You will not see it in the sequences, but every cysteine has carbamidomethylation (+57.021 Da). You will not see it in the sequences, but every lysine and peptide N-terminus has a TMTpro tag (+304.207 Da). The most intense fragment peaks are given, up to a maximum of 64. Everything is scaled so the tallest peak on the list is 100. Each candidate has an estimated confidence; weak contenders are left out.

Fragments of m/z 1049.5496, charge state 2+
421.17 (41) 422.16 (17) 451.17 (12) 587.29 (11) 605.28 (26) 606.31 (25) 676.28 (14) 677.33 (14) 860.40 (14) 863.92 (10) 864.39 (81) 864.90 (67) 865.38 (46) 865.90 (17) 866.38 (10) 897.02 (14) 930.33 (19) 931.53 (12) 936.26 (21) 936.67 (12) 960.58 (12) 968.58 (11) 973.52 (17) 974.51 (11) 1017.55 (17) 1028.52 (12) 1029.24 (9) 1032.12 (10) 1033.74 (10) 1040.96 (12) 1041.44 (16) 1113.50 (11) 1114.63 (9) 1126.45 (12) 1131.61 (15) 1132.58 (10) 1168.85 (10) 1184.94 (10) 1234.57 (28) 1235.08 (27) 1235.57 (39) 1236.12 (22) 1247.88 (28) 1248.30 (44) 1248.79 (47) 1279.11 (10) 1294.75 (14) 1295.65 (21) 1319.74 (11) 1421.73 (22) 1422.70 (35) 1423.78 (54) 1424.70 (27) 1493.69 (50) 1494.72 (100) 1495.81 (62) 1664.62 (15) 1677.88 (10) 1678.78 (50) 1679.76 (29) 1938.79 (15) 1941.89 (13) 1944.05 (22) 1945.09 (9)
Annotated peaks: 421.17 -> y4, 587.29 -> y6-H2O, 605.28 -> y6, 676.28 -> y7, 860.40 -> b5, 973.52 -> b6, 974.51 -> b6 isotope, 1113.50 -> b8-H2O, 1114.63 -> b8-H2O isotope, 1131.61 -> b8, 1132.58 -> b8 isotope, 1294.75 -> b9, 1422.70 -> b10, 1493.69 -> b11, 1677.88 -> b13
Sequences that fit: {"IQGQELSAYQAPSPPAH": 0.99}
Molecular formula: C87[13C]7H145N23[15N]2O29
Calculated monoisotopic mass: 2097.0816 Da
Cleavages seen: 7 of 16
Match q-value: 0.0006
Protein: Phosphatidylethanolamine binding protein 4 (PEBP4, F6S0N0)
Location: 128-144
Organism: Macaca mulatta
Precursor neutral mass: 2097.085 Da
Specificity: one end was not made by the enzyme
Residues whose order the peaks leave open: I1-E5, S7-A8, P12-S13, P14-H17

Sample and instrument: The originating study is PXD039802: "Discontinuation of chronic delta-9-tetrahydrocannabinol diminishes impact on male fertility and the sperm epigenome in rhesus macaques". Material from Macaca mulatta was analysed. Conditions of this sample: run type: fraction series; material: seminal fluid; mixed conditions: pre-THC, moderate THC, heavy THC and post-discontinuation samples plus pooled reference. The enzyme used for digestion was trypsin. Instrument: Orbitrap Fusion. Fragments were measured at unit resolution, so match them within 0.5 m/z.